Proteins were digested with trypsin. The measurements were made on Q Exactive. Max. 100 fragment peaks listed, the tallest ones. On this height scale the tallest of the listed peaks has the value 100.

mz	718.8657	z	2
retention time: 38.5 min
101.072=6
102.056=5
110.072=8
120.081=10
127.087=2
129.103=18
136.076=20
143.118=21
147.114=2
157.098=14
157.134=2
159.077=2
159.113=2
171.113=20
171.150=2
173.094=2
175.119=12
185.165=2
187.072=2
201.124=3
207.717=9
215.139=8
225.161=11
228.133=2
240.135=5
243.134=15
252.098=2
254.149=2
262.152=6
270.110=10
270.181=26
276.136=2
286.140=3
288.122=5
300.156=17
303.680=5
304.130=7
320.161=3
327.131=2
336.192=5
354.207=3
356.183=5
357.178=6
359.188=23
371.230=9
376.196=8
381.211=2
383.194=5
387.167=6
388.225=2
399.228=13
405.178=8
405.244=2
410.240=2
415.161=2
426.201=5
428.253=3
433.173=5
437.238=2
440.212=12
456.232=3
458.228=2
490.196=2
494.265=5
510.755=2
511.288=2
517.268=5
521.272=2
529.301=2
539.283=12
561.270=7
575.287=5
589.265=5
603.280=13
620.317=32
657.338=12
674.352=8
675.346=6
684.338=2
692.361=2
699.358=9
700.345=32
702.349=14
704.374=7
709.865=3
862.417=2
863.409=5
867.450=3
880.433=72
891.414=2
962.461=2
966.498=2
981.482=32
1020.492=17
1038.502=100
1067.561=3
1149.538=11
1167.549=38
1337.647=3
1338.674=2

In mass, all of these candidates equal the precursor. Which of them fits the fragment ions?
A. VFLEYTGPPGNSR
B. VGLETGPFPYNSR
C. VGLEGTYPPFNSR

C, VGLEGTYPPFNSR. Tally of matched b and y ions: 5 for A, 10 for B and 13 for C.

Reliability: firm, 99%
What each peak is:
175.119 → y1
262.152 → y2
376.196 → y3
620.317 → y5
359.188 → y6(2+)
880.433 → y7
981.482 → y8
1038.502 → y9
1167.549 → y10
1337.647 → y12
157.098 → b2
270.181 → b3
399.228 → b4
699.358 → y6-H2O
700.345 → y6-NH3
862.417 → y7-H2O
863.409 → y7-NH3
1020.492 → y9-H2O
510.755 → y9-H2O(2+)
1149.538 → y10-H2O
381.211 → b4-H2O
539.283 → b6-H2O
702.349 → b7-H2O
129.103 → a2
371.230 → a4
709.865 → p-H2O(2+)
143.118 → int. GL-CO
159.077 → int. GT
171.113 → int. GL
187.072 → int. EG
215.139 → int. LE-CO
243.134 → int. LE
270.110 → int. EGT-H2O
288.122 → int. EGT
300.156 → int. GLE
357.178 → int. GLEG
102.056 → E immonium
120.081 → F immonium
136.076 → Y immonium